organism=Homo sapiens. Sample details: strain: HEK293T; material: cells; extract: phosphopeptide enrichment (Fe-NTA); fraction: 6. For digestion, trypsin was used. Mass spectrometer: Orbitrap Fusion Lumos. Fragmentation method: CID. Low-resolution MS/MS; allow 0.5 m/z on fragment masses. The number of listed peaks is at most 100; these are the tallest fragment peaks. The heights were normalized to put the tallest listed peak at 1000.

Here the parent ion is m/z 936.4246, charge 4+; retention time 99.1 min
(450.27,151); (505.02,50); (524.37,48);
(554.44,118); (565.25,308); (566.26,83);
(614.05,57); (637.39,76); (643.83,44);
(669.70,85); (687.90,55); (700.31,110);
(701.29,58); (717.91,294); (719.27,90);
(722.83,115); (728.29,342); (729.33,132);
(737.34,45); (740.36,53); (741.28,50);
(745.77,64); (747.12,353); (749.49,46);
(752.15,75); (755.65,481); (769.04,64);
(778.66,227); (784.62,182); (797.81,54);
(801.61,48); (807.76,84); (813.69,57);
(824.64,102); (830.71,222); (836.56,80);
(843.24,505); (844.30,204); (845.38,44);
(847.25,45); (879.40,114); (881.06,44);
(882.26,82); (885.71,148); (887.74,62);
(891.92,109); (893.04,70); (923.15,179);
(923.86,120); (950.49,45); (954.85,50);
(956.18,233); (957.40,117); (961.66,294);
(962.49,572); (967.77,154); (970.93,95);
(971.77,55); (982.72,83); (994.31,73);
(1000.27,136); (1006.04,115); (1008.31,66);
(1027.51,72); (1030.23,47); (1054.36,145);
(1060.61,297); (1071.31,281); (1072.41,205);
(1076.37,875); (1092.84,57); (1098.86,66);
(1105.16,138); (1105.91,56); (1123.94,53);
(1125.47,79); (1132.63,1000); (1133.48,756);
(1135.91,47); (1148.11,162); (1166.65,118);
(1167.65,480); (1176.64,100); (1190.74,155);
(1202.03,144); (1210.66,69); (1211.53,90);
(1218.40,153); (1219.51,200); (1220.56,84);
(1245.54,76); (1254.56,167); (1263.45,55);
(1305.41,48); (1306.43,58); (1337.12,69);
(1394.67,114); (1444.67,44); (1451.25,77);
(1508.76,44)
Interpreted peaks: 450.27 y3 | 565.25 y4 | 566.26 y4+i | 719.27 b5 | 728.29 y5 | 729.33 y5+i | 740.36 y12^2 | 747.12 b12^2 | 843.24 y6 | 844.30 y6+i | 882.26 b6 | 956.18 y7 | 970.93 b16^2 | 1008.31 b8-H2O | 1054.36 y8-NH3 | 1071.31 y8 | 1072.41 y8+i | 1076.37 b18^2 | 1125.47 b9 | 1132.63 b19^2 | 1218.40 y9 | 1219.51 b21^2 | 1305.41 y10
Interpretation: [+229.1629]-SAAEMYGSVTEHPSPS[+79.9663]PLLSSSFDLDYDFQR
Confidence in the match: 0.45
Also possible: [+229.1629]-SAAEMYGSVTEHPS[+79.9663]PSPLLSSSFDLDYDFQR (confidence 0.35); [+229.1629]-SAAEMYGSVTEHPSPSPLLSS[+79.9663]SFDLDYDFQR (confidence 0.05)
Organism: Homo sapiens; Precursor neutral mass: 3741.669 Da